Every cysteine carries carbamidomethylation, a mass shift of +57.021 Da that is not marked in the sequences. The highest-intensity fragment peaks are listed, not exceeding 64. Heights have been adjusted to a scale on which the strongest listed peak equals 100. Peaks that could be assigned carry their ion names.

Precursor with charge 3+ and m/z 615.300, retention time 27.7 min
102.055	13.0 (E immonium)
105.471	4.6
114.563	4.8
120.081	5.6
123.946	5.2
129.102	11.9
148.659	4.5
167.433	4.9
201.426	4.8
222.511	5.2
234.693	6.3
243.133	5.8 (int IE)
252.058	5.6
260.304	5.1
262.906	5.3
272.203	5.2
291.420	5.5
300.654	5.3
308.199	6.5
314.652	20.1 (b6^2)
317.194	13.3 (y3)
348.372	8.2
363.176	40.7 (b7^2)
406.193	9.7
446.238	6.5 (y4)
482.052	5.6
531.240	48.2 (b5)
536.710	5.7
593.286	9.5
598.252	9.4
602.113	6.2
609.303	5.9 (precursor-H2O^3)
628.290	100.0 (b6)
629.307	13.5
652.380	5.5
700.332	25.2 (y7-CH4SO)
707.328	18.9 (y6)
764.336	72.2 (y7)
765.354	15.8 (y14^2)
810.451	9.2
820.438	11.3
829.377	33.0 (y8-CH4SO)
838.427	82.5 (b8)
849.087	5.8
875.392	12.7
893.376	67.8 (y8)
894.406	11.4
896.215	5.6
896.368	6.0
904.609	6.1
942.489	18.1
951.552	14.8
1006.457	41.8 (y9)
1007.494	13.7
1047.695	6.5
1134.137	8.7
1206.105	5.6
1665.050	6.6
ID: DAKTDPPIIEGNM(ox)EAAR [0.99]
Chemical formula: C76H126N22O29S
Theoretical neutral mass: 1842.8782 Da
Intensity explained: 66%
Source protein: Contactin-1 (CNTN1, Q12860)
Residues: 651-667

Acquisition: Origin (species): Homo sapiens. The peptides result from digestion with trypsin. Precursors were fragmented using HCD.